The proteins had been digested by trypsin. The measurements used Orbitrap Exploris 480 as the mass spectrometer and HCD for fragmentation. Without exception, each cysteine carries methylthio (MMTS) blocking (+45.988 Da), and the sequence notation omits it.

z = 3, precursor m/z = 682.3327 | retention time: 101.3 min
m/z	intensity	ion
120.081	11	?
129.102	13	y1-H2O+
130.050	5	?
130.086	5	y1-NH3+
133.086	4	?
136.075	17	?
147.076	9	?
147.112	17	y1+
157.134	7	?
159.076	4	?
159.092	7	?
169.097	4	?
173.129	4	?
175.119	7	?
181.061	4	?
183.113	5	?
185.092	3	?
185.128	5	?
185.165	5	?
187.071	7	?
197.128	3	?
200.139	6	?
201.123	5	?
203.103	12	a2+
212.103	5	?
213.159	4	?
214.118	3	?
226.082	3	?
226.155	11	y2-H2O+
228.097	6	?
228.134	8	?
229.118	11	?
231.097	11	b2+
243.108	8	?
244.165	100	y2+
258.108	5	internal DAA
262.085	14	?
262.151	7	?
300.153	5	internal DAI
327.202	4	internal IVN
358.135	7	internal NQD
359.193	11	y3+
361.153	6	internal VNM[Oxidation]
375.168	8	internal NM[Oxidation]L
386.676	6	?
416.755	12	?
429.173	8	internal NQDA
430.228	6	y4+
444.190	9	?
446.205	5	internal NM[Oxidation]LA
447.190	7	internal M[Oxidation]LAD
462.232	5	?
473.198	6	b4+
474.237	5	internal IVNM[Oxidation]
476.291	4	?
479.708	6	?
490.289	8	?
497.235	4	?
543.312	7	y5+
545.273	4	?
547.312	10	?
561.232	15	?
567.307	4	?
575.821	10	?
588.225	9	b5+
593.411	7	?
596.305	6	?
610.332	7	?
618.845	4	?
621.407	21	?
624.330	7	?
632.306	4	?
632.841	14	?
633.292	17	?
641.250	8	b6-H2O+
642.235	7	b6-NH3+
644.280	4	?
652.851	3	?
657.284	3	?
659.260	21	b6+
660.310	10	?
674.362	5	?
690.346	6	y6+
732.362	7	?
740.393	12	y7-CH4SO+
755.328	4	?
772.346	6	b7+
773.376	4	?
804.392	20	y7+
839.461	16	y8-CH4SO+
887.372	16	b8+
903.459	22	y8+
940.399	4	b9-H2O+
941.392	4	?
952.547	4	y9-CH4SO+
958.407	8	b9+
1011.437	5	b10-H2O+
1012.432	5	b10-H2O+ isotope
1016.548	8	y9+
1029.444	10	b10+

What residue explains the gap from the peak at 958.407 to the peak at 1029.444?
With a residue mass of 71.037, alanine (A) matches the gap of 71.037.

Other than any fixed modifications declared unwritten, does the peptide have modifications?
The answer is yes: oxidation on M14.

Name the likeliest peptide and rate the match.
- TENQDAIDAAIVNM[Oxidation]LADPK, very strong, 99%